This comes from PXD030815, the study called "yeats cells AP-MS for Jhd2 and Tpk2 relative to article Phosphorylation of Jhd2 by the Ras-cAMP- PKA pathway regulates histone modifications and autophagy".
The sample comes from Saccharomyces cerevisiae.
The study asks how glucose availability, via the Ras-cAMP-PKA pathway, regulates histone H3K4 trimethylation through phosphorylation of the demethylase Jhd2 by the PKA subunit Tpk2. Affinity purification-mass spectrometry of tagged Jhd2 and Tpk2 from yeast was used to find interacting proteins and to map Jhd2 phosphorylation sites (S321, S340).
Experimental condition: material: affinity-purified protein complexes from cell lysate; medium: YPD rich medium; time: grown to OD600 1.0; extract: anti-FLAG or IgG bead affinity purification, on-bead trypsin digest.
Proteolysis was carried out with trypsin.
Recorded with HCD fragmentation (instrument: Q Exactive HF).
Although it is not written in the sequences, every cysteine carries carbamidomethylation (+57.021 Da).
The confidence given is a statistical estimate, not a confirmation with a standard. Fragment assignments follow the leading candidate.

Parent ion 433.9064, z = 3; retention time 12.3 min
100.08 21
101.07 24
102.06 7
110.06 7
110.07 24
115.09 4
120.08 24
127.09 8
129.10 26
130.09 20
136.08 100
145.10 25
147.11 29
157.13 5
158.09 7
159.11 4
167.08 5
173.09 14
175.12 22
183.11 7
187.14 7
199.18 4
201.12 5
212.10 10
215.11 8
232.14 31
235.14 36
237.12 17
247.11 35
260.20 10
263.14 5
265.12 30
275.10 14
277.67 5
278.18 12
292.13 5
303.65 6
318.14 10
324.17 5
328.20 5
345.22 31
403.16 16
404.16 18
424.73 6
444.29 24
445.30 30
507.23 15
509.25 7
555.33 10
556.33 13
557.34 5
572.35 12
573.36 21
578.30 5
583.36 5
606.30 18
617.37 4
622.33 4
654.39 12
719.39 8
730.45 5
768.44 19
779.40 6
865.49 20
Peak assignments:
147.11,y1+ +K
260.20,y2+ +I
583.36,y5+ +SHV
654.39,y6+ +A
768.44,y7+ +N
865.49,y8+ +P
173.09,b2+ +AT
129.10,y1-H2O+
130.09,y1-NH3+
424.73,y8-NH3++
318.14,b3-H2O+
145.10,a2+
324.17,int. SHV
507.23,int. PNASH
606.30,int. PNASHV
110.07,immonium H
136.08,immonium Y
First choice: ATYVPNASHVIK
Match probability: 99%
Molecular formula: C59H94N16O17
Monoisotopic mass: 1298.6983 Da
Precursor error: -0.7 ppm
Protein: Multifunctional protein URA2 (URA2, P07259)
Residues: 1514-1525
Species: Saccharomyces cerevisiae
Specificity: one end was not made by the enzyme
Order not fixed by the main ion series: A1-T2, Y3-V4, S8-V10